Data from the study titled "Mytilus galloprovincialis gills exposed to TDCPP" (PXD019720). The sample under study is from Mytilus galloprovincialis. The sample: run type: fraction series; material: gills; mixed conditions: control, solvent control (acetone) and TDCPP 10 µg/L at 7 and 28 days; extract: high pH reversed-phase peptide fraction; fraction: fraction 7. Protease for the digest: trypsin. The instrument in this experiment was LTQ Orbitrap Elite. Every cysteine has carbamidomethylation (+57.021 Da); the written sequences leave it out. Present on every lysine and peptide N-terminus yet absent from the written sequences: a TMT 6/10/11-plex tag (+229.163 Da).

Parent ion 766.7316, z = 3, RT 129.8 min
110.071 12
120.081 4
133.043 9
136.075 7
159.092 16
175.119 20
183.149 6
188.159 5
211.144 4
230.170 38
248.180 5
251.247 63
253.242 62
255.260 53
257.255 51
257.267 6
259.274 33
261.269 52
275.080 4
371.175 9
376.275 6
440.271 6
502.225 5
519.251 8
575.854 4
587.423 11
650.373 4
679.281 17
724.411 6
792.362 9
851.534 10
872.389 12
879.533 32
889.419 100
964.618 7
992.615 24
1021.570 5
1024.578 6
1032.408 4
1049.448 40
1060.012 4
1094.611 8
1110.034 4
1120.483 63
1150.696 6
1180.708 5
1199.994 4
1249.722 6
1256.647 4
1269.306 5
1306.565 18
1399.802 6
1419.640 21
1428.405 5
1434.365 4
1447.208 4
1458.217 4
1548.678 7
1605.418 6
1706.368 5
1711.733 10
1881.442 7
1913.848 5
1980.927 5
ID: KYELWACPLCNTER
Assignment confidence: near certain, 99%
Modifications: only the fixed ones; Chemical formula: C96[13C]8H162N24[15N]2O28S2; Bonds covered: 11 of 13; Source protein: Tripartite motif-containing protein 36 (MGAL_10B038117, A0A8B6FRK6); Location: 283-296; Protein's organism: Mytilus galloprovincialis
Peaks accounted for: 133.043: imm(C(cam)) | 136.075: imm(Y) | 159.092: imm(W) | 175.119: y1 | 183.149: int PL-CO | 211.144: int PL | 230.170: whole tag | 275.080: int CN | 371.175: int CPL | 440.271: b3++ | 502.225: y4-NH3 | 519.251: y4 | 587.423: b1 | 679.281: y5 | 792.362: y6 | 851.534: a3 | 872.389: y7-NH3 | 879.533: b3 | 889.419: y7 | 964.618: a4 | 992.615: b4 | 1032.408: y8-NH3 | 1049.448: y8 | 1120.483: y9 | 1249.722: b6 | 1306.565: y10 | 1419.640: y11 | 1548.678: y12 | 1711.733: y13